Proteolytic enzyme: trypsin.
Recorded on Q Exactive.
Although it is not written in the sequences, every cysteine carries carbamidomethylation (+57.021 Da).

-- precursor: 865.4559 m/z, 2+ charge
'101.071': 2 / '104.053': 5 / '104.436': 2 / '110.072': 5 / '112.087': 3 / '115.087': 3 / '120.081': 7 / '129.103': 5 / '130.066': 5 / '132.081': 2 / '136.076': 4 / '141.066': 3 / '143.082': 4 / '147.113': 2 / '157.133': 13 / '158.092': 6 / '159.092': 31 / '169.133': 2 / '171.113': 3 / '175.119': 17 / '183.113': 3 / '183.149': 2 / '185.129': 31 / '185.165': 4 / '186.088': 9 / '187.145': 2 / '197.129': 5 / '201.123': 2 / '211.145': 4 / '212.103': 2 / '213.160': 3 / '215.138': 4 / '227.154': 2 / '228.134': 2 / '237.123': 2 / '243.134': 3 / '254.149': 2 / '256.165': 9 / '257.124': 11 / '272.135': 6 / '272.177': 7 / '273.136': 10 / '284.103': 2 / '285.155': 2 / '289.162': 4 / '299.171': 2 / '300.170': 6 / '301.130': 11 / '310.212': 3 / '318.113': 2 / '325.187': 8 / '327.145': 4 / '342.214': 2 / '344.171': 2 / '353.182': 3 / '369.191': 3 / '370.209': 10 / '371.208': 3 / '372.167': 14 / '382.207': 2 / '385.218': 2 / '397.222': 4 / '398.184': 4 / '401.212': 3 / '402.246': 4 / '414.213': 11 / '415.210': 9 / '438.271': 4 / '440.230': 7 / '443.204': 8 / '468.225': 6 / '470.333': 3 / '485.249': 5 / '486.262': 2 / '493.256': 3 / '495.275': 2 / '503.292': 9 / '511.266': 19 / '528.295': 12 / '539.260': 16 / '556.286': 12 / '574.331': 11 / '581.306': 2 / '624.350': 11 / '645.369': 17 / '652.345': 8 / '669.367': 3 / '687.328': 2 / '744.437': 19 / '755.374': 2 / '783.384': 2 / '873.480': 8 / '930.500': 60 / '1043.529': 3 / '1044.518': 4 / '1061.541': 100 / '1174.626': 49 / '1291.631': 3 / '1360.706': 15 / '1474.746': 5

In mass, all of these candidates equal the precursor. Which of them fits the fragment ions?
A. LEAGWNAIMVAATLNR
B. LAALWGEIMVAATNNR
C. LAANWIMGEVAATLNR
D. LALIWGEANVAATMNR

LAANWIMGEVAATLNR (C). Matching b and y ions: 8 for A, 5 for B, 18 for C and 3 for D.

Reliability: 99%
What each peak is:
1061.541  y_10
930.500  y_9
1174.626  y_11
185.129  b_2
159.092  W immonium
744.437  y_7
175.119  y_1
645.369  y_6
539.260  b_5-NH3
1360.706  y_12
372.167  int(ANW)
157.133  a_2
556.286  b_5
528.295  a_5
414.213  int(NWI)
301.130  int(NW)
257.124  int(AAN)
574.331  y_5
370.209  b_4
273.136  int(NW-CO)
256.165  b_3
503.292  y_4
186.088  int(AN)
873.480  y_8
652.345  b_6-NH3
443.204  int(AANW)
272.177  int(WI-CO)
272.135  y_2-NH3
158.092  y_1-NH3
300.170  int(WI)
485.249  int(ANWI)
197.129  int(TL-H2O)
104.053  M immonium
1474.746  y_13
402.246  y_3
1044.518  y_10-NH3
289.162  y_2
143.082  int(AA)
215.138  int(TL)
1043.529  y_10-H2O
669.367  b_6
115.087  int(AA-CO)
353.182  b_4-NH3
112.087  R-NH3 immonium
171.113  int(VA)
187.145  int(TL-CO)
342.214  a_4
783.384  b_7-NH3
228.134  int(LN)
486.262  y_4-NH3
318.113  int(MGE)
385.218  y_3-NH3